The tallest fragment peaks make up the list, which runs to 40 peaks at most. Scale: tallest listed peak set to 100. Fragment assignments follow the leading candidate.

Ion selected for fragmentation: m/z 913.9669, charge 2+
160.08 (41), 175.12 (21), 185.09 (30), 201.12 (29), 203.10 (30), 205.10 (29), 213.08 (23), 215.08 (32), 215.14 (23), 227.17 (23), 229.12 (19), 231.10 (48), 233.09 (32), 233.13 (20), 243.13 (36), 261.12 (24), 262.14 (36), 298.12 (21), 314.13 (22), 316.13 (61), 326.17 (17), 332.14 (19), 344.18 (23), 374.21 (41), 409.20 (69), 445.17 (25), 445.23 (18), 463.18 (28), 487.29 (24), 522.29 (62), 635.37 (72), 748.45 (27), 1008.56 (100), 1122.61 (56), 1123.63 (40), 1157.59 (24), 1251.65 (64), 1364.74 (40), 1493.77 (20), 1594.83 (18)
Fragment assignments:
185.09	internal TT-H2O
203.10	internal TT
205.10	a2
213.08	internal TE-H2O
215.08	b2-H2O
215.14	internal EL-CO
227.17	internal IL
231.10	internal TE
233.09	b2
233.13	internal PY-CO
243.13	internal EL
261.12	internal PY
262.14	y2
314.13	internal TTE-H2O
316.13	b3-H2O
326.17	internal TEL-H2O
332.14	internal TTE
344.18	internal TEL
374.21	internal PYI
409.20	y3
445.17	b4-H2O
445.23	internal TTEL
463.18	b4
487.29	internal PYIL
522.29	y4
635.37	y5
748.45	y6
1008.56	y8
1122.61	y9
1251.65	y10
1364.74	y11
1493.77	y12
1594.83	y13
Peptide: MTTELENPYILLFDK
ID confidence: almost certain
Molecular formula: C84H131N17O26S; Share of listed intensity explained: 86%; Bonds covered: 11 of 14; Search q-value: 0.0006; Precursor neutral mass: 1825.919 Da

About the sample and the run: enzyme=trypsin. Data acquired on Q Exactive.